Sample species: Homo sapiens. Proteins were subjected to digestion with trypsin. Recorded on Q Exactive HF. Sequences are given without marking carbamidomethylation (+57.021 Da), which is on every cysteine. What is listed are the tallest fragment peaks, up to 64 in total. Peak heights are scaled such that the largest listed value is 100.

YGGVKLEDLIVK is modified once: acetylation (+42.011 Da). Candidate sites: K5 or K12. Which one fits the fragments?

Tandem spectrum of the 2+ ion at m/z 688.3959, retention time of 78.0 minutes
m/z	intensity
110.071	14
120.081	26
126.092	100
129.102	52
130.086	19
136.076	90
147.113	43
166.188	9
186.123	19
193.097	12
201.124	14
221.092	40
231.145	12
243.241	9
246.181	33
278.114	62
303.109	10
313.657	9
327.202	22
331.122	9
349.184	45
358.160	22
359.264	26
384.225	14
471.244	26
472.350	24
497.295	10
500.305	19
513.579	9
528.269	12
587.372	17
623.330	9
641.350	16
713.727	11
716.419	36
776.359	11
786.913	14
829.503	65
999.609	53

The position is K5, as in YGGVK[+42.0106]LEDLIVK. The modification must be on K5, not on K12, to fit y_1 at 147.113, y_6 at 716.419 and y_7 at 829.503.

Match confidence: 0.99
Explained peaks: 126.092 K(ac)-NH3 immonium; 129.102 y_1-H2O; 130.086 y_1-NH3; 136.076 Y immonium; 147.113 y_1; 193.097 a_2; 221.092 b_2; 246.181 y_2; 278.114 b_3; 327.202 int GVK[+42.0106]; 358.160 int LED; 359.264 y_3; 384.225 int GGVK[+42.0106]; 471.244 int LEDL; 472.350 y_4; 500.305 y_8 2+; 528.269 int K[+42.0106]LED; 587.372 y_5; 716.419 y_6; 829.503 y_7; 999.609 y_8